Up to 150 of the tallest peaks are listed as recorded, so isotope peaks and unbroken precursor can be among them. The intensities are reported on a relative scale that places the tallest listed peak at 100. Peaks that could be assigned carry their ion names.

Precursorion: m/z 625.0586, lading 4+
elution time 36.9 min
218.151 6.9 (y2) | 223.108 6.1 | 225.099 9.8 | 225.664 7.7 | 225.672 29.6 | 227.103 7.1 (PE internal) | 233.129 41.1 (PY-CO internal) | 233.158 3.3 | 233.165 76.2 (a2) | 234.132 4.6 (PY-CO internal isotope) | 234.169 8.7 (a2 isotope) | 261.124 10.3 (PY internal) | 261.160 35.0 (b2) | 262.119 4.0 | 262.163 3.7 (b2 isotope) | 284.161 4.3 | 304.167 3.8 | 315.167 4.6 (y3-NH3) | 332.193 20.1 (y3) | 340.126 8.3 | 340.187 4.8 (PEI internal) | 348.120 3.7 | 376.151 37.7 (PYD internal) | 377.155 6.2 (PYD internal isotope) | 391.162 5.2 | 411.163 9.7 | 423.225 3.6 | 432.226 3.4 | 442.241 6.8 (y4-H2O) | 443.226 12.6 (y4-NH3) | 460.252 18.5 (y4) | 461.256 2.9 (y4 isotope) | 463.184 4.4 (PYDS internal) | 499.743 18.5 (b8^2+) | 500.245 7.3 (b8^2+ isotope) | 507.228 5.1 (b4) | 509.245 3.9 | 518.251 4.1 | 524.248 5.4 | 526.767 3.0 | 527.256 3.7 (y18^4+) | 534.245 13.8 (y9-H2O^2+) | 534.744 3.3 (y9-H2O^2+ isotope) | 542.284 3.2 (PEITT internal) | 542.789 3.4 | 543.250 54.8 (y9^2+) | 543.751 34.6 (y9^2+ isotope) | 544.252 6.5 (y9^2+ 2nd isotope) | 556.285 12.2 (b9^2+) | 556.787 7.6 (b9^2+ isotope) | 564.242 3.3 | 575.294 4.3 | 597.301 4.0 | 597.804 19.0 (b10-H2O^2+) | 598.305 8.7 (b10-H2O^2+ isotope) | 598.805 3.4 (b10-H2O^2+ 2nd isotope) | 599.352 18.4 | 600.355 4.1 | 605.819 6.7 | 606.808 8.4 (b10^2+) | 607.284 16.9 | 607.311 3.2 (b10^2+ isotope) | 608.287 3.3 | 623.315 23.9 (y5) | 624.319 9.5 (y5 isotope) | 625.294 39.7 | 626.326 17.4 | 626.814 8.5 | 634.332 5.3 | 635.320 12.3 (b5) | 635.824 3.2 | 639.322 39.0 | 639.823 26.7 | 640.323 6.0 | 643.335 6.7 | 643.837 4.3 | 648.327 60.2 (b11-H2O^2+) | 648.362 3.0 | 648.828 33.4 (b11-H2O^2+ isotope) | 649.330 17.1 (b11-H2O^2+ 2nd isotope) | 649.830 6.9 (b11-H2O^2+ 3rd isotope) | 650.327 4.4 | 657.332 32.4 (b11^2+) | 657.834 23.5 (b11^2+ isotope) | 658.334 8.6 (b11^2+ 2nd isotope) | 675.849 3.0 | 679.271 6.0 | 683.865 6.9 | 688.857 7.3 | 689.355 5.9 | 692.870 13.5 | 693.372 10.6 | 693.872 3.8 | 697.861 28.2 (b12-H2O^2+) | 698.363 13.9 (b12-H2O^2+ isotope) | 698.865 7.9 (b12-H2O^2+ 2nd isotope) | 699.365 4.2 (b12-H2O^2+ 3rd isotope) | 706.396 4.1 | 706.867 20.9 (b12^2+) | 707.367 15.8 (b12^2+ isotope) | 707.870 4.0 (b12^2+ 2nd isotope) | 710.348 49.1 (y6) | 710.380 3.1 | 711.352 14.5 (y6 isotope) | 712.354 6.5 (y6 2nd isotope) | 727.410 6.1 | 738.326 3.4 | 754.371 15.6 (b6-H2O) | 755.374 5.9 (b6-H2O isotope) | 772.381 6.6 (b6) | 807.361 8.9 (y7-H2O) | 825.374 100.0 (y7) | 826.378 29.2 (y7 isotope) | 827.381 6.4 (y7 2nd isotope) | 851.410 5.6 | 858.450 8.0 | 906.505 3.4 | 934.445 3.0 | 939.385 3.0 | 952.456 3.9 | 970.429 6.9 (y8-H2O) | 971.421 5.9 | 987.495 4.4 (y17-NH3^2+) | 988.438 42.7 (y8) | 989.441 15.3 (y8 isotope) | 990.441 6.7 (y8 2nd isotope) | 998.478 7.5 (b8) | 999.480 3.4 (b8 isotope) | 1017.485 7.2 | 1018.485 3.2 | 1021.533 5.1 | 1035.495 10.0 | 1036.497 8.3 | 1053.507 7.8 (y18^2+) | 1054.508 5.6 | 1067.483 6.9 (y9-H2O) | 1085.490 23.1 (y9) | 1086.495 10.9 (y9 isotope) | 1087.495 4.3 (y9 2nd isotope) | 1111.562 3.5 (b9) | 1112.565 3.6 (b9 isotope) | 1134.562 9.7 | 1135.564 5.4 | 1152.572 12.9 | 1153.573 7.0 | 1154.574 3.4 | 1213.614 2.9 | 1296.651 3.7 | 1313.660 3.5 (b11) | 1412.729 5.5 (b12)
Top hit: FIMDKHPEITTVPYDSYQNAK
Confidence: 99%
Molecular formula: C113H169N27O35S; Backbone bonds with an ion: 17 of 20

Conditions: Enzymatic digestion was performed using trypsin. Mass spectrometer Orbitrap Exploris 480, fragmentation HCD.